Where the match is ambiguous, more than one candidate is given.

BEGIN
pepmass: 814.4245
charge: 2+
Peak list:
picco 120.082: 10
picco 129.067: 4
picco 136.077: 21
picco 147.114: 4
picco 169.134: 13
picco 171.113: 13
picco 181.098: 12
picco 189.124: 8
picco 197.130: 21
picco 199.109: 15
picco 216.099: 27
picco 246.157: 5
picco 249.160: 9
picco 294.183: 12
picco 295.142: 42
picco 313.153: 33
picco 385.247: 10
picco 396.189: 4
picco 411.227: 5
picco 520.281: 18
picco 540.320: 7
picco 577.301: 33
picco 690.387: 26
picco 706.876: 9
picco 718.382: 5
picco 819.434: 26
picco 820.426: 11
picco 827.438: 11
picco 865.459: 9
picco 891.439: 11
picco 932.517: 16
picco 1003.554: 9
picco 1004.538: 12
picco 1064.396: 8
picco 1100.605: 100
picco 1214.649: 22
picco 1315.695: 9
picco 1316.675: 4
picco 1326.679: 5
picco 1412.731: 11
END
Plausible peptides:
* TNPTNPAIELGPEFK [99%]
PTMs: none
Formula: C73H114N18O24
Monoisotopic mass: 1626.8253 Da
Error: +5.6 ppm
Intensity explained: 71%
Bonds covered: 12 of 14
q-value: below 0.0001
Order not fixed by the main ion series: T1-N2, P12-E13
Ions assigned:
m/z 147.114: y1
m/z 294.183: y2
m/z 520.281: y4
m/z 577.301: y5
m/z 690.387: y6
m/z 819.434: y7
m/z 932.517: y8
m/z 1003.554: y9
m/z 1100.605: y10
m/z 1214.649: y11
m/z 1315.695: y12
m/z 706.876: y13²⁺
m/z 216.099: b2
m/z 313.153: b3
m/z 295.142: b3-H2O
m/z 396.189: b4-H2O
m/z 171.113: internal LG
m/z 181.098: internal PT-H2O
m/z 199.109: internal PT
m/z 411.227: internal PAIE
m/z 120.082: Imm-F

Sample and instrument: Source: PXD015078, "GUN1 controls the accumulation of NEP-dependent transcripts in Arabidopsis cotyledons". The sample originates from Arabidopsis thaliana. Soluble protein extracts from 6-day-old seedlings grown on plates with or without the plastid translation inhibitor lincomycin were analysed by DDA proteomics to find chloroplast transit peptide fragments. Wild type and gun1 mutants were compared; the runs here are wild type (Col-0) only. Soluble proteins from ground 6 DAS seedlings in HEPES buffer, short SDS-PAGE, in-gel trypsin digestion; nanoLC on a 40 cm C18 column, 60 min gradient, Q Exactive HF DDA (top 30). Experimental condition: strain: Col-0; genotype: wild type; material: seedlings (cotyledons); treatment: lincomycin; time: 6 days after sowing; extract: soluble protein fraction. The digestion used trypsin.